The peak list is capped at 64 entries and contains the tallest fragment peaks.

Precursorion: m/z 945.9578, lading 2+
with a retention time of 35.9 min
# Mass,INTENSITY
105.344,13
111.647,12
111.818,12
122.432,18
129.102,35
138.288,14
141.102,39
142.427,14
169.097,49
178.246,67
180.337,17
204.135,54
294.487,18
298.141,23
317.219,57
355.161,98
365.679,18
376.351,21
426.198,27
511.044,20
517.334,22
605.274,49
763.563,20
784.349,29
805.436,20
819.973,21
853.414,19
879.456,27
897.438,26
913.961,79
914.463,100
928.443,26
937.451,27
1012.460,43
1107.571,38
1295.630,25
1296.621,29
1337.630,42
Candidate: (+26.02)-AAEGAKDDLDNTM(+15.99)SLLGK
Match confidence: probable, 85%
Modified residues: an acetaldehyde adduct on the N-terminus and oxidation on M13
Monoisotopic mass: 1889.9041 Da
Mass error: -1.6 ppm
Share of listed intensity explained: 68%
Order not fixed by the main ion series: A1-A2, N11-M13, S14-L15, G17-K18
Identified fragments: precursor-CH4SO^2 iso1 914.46 | b4 355.16 | precursor-CH4SO^2 913.96 | y3 317.22 | y2 204.14 | b2 169.10 | b12-H2O^2 605.27 | b10 1012.46 | y12 1337.63 | a2 141.10 | y10 1107.57 | y1-H2O 129.10 | b8 784.35 | b5 426.20 | precursor-NH3^2 937.45 | y8 879.46 | b9 897.44 | b3 298.14 | y5 517.33

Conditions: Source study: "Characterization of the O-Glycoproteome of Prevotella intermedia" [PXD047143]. Species of origin: Prevotella intermedia ATCC 25611 = DSM 20706. Experimental condition: strain: ATCC 25611. The digest was prepared with trypsin. For these measurements the instrument was Orbitrap Fusion Lumos.